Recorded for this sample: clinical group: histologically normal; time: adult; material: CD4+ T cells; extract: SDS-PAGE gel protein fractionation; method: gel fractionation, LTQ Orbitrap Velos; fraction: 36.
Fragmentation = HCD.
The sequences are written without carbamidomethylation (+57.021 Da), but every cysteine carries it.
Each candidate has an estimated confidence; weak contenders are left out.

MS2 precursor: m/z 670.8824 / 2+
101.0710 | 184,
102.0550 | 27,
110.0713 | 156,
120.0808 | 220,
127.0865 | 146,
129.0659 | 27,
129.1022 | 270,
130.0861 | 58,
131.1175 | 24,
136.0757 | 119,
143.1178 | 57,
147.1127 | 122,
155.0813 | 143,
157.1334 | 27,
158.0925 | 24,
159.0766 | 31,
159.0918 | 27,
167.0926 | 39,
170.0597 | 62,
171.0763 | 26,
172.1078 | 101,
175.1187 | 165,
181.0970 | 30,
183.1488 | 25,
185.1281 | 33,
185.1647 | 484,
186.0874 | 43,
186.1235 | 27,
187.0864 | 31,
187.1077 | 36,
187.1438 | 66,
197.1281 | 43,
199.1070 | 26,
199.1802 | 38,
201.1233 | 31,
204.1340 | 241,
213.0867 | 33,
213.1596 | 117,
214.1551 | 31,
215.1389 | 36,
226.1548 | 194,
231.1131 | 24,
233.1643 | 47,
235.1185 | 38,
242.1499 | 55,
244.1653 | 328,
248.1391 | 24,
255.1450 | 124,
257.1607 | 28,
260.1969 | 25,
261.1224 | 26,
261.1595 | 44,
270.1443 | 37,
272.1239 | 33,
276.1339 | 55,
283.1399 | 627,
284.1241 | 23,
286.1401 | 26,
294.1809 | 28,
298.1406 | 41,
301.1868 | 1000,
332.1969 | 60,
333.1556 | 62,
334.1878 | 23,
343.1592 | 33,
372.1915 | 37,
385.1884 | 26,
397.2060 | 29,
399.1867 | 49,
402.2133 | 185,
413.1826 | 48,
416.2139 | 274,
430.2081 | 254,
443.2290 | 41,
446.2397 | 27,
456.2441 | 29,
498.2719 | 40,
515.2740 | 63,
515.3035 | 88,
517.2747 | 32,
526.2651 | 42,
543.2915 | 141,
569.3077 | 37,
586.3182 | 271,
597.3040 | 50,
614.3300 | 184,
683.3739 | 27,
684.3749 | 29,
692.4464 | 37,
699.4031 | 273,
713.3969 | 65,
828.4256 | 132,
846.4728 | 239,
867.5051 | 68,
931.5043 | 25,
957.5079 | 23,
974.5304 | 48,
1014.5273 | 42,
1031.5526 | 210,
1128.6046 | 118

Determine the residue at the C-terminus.
G (glycine).

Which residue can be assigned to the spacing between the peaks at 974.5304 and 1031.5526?
The spacing comes out at 57.0222. That corresponds to glycine (G), residue mass 57.0215.

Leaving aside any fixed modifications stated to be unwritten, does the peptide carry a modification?
No, none to report.

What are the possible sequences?
* IVPGQFLAVDPKG (secure, 99%)

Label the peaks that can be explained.
y2 at 204.1340; y3 at 301.1868; y4 at 416.2139; y6 at 586.3182; y7 at 699.4031; y8 at 846.4728; y9 at 974.5304; y10 at 1031.5526; y11 at 1128.6046; b2 at 213.1596; y2-H2O at 186.1235; y2-NH3 at 187.1077; y4-NH3 at 399.1867; y9-NH3 at 957.5079; y10-NH3 at 1014.5273; a2 at 185.1647; int. PG-CO at 127.0865; int. PG at 155.0813; int. LA-CO at 157.1334; int. GQ-CO at 158.0925; int. LA at 185.1281; int. GQ at 186.0874; int. VP at 197.1281; int. DP at 213.0867; int. PK at 226.1548; int. FL-CO at 233.1643; int. QF-CO at 248.1391; int. FL at 261.1595; int. QF at 276.1339; int. PGQ at 283.1399; int. AVD at 286.1401; int. FLA at 332.1969; int. GQF at 333.1556; int. PGQF at 430.2081; int. GQFL at 446.2397; int. PGQFL at 543.2915; int. PGQFLA at 614.3300; Imm-Q at 101.0710; Imm-F at 120.0808

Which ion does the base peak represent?
Peak m/z 301.1868 -> y3: the last 3 residues (PKG), charge 1+.

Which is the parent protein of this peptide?
Splicing factor 3B subunit 3 (SF3B3, Q15393), residues 115 to 127.

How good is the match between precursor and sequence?
Theory gives m/z 670.8823; the error is then +0.2 ppm.

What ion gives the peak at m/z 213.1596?
That's b2 at m/z 213.1596, in other words the first 2 residues (IV), charge 1+.